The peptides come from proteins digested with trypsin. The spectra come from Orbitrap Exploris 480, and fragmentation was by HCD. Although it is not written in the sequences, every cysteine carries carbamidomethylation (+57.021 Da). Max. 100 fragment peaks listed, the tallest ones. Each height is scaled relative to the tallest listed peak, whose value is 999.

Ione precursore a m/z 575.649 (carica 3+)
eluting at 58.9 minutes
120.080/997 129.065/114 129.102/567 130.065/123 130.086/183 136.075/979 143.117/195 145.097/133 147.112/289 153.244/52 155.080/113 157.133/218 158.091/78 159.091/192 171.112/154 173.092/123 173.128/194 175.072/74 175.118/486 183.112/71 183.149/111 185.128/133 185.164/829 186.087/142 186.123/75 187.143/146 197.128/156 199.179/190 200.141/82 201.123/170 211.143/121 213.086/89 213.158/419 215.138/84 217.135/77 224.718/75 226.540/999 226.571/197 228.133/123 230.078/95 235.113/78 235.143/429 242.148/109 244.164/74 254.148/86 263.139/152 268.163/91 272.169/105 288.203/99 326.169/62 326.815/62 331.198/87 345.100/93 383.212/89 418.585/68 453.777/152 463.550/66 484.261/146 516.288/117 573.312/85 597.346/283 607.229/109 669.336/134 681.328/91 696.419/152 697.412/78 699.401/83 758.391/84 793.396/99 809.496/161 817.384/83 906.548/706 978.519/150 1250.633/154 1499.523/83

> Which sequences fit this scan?
IVYVDNDPLVLTHAR - secure

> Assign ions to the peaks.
{"y1": 175.12, "y3": 383.21, "y4": 484.26, "y5": 597.35, "y6": 696.42, "y7": 809.50, "y8": 906.55, "y8^2": 453.78, "y11": 1250.63, "b2": 213.16, "y1-NH3": 158.09, "a2": 185.16, "int. DPL": 326.17, "int. DND": 345.10, "imm. Y": 136.08}

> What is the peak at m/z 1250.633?
m/z 1250.633 represents y11, namely the last 11 residues (DNDPLVLTHAR), charge 1+.

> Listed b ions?
b2.